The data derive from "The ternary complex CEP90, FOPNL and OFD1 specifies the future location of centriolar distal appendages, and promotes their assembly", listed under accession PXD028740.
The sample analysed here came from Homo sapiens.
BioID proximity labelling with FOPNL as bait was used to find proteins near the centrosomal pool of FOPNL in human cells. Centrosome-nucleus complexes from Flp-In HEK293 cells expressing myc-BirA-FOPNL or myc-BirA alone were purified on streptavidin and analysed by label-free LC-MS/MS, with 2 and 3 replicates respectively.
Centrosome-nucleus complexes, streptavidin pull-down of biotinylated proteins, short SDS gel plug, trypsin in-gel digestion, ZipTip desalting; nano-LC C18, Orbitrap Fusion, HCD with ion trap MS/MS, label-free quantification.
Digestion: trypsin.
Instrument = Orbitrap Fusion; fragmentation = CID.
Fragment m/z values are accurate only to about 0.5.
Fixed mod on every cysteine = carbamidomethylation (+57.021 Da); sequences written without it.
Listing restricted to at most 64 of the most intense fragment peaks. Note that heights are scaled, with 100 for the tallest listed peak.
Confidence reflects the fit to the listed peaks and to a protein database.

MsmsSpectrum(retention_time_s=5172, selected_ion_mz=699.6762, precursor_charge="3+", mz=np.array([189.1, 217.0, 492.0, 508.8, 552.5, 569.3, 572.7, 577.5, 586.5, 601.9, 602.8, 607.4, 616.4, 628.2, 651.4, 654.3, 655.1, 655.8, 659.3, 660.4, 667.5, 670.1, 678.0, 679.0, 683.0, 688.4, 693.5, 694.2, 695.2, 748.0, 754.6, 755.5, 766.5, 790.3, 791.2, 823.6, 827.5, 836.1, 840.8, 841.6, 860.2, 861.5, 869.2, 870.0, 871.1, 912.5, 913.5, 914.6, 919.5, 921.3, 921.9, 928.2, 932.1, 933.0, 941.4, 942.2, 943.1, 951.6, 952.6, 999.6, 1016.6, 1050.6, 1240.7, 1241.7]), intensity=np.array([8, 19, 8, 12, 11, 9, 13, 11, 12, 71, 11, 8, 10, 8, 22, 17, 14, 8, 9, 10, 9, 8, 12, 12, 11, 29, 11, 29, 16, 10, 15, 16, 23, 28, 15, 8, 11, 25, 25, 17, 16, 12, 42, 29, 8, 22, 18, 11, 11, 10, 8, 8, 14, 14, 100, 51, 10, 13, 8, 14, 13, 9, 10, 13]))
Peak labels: 694.2: y5, 951.6: y7, 1050.6: y8, 754.6: y12++, 790.3: y13++, 840.8: y14++, 869.2: y15++, 912.5: y16++, 941.4: y17++, 217.0: b2, 766.5: b15++, 823.6: b16++, 189.1: a2, 695.2: y5 iso1, 952.6: y7 iso1
Best hit: TDGSGTALGWTVAWKNNYR
Confidence in the match: confident, 99%
Could also be: none found
PTMs: none; Theoretical neutral mass: 2096.0076 Da; Error: -0.4 ppm; Intensity explained: 34%; From protein: Streptavidin (P22629); Species: Streptomyces avidinii; Precursor neutral mass: 2096.007 Da; Residues the ladder does not order: T1-D2, L8-T11, A13-W14, N17-R19